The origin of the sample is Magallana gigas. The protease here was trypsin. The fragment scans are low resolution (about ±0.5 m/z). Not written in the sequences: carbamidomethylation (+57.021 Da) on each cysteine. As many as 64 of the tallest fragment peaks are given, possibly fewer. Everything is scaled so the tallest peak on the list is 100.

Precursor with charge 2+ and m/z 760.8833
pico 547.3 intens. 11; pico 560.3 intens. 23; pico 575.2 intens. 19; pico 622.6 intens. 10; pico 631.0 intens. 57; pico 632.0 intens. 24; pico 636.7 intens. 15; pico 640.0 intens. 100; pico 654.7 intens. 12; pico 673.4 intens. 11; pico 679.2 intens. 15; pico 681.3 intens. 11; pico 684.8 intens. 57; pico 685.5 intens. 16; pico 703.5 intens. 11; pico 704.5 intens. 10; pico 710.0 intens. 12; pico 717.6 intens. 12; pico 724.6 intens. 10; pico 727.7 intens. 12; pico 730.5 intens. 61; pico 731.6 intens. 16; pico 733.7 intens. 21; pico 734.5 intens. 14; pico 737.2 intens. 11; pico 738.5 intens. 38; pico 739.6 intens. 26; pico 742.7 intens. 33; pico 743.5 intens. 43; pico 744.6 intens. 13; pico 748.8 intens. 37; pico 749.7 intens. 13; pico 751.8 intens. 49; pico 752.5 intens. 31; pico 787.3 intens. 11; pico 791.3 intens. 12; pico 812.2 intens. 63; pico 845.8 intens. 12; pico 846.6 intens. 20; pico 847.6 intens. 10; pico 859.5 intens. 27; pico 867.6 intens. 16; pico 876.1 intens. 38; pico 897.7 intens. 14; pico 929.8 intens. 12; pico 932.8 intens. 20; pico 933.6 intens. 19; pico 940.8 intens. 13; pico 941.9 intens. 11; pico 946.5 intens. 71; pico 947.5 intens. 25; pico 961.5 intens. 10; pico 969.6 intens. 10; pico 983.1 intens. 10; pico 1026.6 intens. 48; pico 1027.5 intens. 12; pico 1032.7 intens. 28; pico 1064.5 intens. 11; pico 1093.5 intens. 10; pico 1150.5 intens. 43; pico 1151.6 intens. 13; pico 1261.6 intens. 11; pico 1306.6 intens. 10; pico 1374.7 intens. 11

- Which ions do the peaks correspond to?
  - 547.3: a5 or y10²⁺
- 560.3: y5
- 575.2: b5
- 640.0: y12²⁺
- 673.4: y6
- 730.5: y7
- 731.6: y7 isotope
- 751.8: prec-H2O²⁺
- 791.3: b7
- 859.5: y8
- 946.5: y9
- 947.5: y9 isotope
- 961.5: b9
- 1093.5: y10
- 1150.5: y11
- 1151.6: y11 isotope
- 1261.6: b12
- 1374.7: b13

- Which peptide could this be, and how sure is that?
  LEQGFSEGLDNALK (confidence 0.99)

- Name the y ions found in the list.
  y5, y6, y7, y8, y9, y10, y11 and y12.

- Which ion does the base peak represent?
  The peak at m/z 640.0 is y12²⁺: the last 12 residues (QGFSEGLDNALK), charge 2+.

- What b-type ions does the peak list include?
  b5, b7, b9, b12 and b13.

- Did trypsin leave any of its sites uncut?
  No.